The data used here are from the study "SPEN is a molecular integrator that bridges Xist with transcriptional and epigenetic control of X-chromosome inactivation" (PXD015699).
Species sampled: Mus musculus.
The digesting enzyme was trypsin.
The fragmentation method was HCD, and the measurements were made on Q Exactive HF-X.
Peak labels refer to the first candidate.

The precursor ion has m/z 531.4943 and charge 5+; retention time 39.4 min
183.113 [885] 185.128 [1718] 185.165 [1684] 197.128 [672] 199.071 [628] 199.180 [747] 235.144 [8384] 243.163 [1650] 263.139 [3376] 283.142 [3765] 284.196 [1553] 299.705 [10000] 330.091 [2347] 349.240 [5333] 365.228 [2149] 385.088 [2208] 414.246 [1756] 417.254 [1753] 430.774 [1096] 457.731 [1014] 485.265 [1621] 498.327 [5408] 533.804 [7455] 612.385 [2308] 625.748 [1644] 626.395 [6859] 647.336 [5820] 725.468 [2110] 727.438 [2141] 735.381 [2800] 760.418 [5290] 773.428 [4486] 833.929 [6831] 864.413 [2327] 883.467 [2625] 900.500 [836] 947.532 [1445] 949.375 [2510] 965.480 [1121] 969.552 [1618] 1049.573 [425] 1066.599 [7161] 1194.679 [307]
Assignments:
533.804  y10^2+
1066.599  y10
626.395  b5
833.929  y15^2+
773.428  y7
883.467  y16^2+
725.468  b6
414.246  b3
417.254  y3
969.552  y9
1049.573  y10-NH3
1194.679  y11
Candidate: RKEVIVYVDDNQKPPVGEGLNRK, very likely
PTMs: none
Theoretical neutral mass: 2652.4347 Da
Error: +0.1 ppm
Cleavages seen: 10 of 22
Organism: Mus musculus
Neutral mass: 2652.435 Da